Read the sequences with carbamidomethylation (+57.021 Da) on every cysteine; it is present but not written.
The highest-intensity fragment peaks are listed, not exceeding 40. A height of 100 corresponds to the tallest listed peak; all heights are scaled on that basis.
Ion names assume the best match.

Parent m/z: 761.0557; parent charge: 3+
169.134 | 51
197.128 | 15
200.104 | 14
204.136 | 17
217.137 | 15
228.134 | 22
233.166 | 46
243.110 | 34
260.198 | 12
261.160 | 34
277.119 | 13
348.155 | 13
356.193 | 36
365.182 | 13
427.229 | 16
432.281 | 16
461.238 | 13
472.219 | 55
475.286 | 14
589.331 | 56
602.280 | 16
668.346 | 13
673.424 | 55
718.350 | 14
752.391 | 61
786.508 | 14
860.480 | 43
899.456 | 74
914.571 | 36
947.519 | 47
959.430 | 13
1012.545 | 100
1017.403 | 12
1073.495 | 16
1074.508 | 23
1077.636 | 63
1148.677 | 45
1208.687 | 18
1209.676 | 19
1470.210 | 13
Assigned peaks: y2 at 204.136 | y5 at 475.286 | y7 at 589.331 | y8 at 752.391 | y9 at 899.456 | y10 at 1012.545 | y12 at 1208.687 | b6 at 602.280 | b9 at 959.430 | b10 at 1073.495 | int GLG at 228.134 | int PPYN at 472.219
Call: VAQSDTPPYNPVLFYGGTGLGK
Certainty: highly likely, 90%
Modified residues: none
Monoisotopic mass: 2280.1426 Da
Matched intensity: 38%
Backbone bonds with an ion: 9 of 21
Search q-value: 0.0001
Protein: Chromosomal replication initiator protein DnaA (dnaA, O26057)
Taxon: Helicobacter pylori
Precursor neutral mass: 2280.145 Da
Order not shown by the fragments: V1-T6, P7-Y9, P11-V12, T18-L20, G21-K22

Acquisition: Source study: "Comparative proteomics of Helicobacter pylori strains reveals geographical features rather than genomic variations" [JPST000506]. The sample: organism: Helicobacter pylori. The enzyme used for digestion was trypsin.